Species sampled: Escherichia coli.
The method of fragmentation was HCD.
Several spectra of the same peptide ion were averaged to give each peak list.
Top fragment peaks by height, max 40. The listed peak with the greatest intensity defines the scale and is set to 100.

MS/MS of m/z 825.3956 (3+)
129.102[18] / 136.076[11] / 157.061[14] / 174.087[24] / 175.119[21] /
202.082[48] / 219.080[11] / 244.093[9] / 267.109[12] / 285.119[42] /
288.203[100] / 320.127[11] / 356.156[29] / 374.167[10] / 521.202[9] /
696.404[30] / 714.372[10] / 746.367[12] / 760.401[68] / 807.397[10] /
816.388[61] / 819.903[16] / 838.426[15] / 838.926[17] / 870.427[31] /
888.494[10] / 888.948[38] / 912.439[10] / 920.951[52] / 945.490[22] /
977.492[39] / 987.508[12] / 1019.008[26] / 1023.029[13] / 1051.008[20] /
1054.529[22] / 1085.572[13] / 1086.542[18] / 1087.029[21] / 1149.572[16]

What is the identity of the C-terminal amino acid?
Arginine [R].

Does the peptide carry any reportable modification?
Yes, the peptide is modified: oxidation on M5, oxidation on M14 and oxidation on M18.

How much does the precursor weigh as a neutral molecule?
2473.165 Da, calculated as (m/z − 1.00728) × 3.

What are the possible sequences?
NSTAM[+15.9949]LTTFNEVNM[+15.9949]KPIM[+15.9949]DLR 0.99

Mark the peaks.
174.087 a2+, 175.119 y1+, 202.082 b2+, 219.080 internal AM[+15.9949], 244.093 internal NE, 285.119 b3-H2O+, 288.203 y2+, 320.127 internal TAM[+15.9949], 356.156 b4-H2O+, 374.167 b4+, 521.202 b5+, 696.404 y6-CH4SO+, 714.372 y12-CH4SO++, 746.367 y12++, 760.401 y6+, 819.903 y13++, 838.426 y14-CH4SO++, 838.926 y14-CH4SO++ iso1, 870.427 y14++, 888.494 y7+, 888.948 y15-CH4SO++, 912.439 y15-NH3++, 920.951 y15++, 945.490 y16-CH4SO++, 977.492 y16++, 1019.008 y17-CH4SO++, 1051.008 y17++, 1085.572 y9-CH4SO+, 1149.572 y9+

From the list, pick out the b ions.
b2, b4 and b5.